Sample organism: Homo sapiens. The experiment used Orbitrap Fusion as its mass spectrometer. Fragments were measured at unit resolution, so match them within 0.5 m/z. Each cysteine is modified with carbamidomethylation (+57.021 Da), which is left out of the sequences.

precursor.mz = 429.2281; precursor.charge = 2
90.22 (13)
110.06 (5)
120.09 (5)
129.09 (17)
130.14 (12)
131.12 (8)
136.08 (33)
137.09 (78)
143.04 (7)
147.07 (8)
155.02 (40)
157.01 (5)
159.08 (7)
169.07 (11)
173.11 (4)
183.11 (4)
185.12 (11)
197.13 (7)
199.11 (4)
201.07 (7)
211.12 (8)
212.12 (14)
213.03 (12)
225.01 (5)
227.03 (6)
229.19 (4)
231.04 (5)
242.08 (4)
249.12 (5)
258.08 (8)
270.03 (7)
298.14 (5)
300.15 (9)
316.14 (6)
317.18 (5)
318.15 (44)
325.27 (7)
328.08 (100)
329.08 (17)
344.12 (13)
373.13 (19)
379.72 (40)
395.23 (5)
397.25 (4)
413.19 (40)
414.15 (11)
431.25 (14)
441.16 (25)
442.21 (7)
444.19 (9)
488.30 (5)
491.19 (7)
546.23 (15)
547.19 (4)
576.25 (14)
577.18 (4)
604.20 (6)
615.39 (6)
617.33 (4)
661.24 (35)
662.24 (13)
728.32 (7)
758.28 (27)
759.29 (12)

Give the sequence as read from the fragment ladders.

In neutral form, the 2+ precursor at m/z 429.2281 has a mass of 856.442 Da.

y ladder, read from the C-terminal end, beginning with water plus a proton (19.018):
y 155.02: +136.00 = a gap of unknown composition
y 318.15: +163.13 = Y
y 431.25: +113.10 = L/I
y 546.23: +114.98 = D
y 661.24: +115.01 = D
y 758.28: +97.04 = P
Subtracting the last y ion from MH+: 99.17 = V

These singly charged ions give only part of the sequence: VPDDLY<136.00>. L stands for leucine or isoleucine, which have the same mass.

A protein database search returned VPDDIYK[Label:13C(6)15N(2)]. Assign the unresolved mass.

Gap 136.00 -> K[Label:13C(6)15N(2)] (136.109)
Peptide mass: 856.442 Da (calculated).

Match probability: 0.99
Annotated peaks: 136.08 immonium Y | 137.09 y1-H2O | 155.02 y1 | 169.07 a2 | 197.13 b2 | 300.15 y2-H2O | 318.15 y2 | 379.72 y6 2+ | 413.19 y3-H2O | 431.25 y3 | 546.23 y4 | 547.19 y4 isotope | 661.24 y5 | 662.24 y5 isotope | 758.28 y6 | 759.29 y6 isotope